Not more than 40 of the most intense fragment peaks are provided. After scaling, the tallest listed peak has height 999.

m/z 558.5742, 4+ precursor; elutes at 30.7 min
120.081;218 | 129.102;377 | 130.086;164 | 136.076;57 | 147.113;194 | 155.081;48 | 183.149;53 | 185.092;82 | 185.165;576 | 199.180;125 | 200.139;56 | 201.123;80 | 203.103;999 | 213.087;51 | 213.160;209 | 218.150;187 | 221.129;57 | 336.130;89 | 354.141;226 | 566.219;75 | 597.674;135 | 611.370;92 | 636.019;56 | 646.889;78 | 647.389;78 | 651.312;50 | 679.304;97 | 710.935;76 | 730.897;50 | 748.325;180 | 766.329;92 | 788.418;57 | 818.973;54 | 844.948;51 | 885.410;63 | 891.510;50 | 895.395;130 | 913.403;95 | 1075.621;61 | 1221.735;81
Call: VLIDGPSEKAPIPRQEVALAK (high, 90%)
PTMs: none; Chemical formula: C100H171N27O30; Theoretical neutral mass: 2230.2685 Da; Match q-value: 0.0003; Neutral mass: 2230.268 Da
Annotation:
a2: 185.165
y1-H2O: 129.102
b2: 213.160
y1: 147.113
y2: 218.150
y1-NH3: 130.086
y17³⁺: 597.674
y11²⁺: 611.370
y11: 1221.735
y2-NH3: 201.123
y12²⁺: 646.889
y12²⁺ 13C: 647.389
y13²⁺: 710.935
y2-H2O: 200.139
y18³⁺: 636.019
y15²⁺: 818.973

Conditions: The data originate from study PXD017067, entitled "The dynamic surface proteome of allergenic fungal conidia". The study profiles surface-exposed and secreted proteins of allergenic fungal conidia by trypsin shaving, comparing the Aspergillus fumigatus surface proteome across growth temperatures and germination stages, and extends the comparison to Alternaria alternata, Penicillium rubens and Cladosporium herbarum. Recorded for this sample: organism: Alternaria alternata; material: resting conidia. Enzyme: trypsin. Acquired on Q Exactive.